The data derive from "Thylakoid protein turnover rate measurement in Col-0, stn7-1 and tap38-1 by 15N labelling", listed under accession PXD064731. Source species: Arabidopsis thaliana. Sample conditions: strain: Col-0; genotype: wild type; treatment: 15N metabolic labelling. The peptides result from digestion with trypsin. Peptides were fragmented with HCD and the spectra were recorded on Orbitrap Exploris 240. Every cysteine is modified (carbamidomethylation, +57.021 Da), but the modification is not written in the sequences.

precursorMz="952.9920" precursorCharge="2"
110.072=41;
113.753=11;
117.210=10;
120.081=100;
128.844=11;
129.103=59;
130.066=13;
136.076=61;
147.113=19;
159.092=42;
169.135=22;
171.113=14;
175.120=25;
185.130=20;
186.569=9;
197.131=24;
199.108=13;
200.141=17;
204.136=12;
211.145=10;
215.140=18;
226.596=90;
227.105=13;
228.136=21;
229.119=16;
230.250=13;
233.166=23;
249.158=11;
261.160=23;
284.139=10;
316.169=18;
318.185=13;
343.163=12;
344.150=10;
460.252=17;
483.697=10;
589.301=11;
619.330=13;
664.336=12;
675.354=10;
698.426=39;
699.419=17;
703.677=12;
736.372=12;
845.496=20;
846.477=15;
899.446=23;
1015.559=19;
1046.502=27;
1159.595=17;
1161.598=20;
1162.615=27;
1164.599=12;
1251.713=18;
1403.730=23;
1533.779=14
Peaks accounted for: 147.113: y1 +K, 204.136: y2 +G, 460.252: y5 +AGQ, 589.301: y6 +E, 736.372: y7 +F, 899.446: y8 +Y, 1046.502: y9 +F, 1159.595: y10 +I, 185.130: b2 +LA, 316.169: b3 +M, 129.103: y1-H2O, 120.081: immonium F, 136.076: immonium Y
Candidates, best first:
1. LAMVAM[Oxidation]LIFYFEAGQGK 0.95
Modified residues: oxidation on M6
Molecular formula: C89H137N19O23S2
Theoretical neutral mass: 1903.9576 Da
Matched intensity: 33%
Cleavages seen: 10 of 16
Residues the ladder does not order: L1-A2, V4-L7, A13-Q15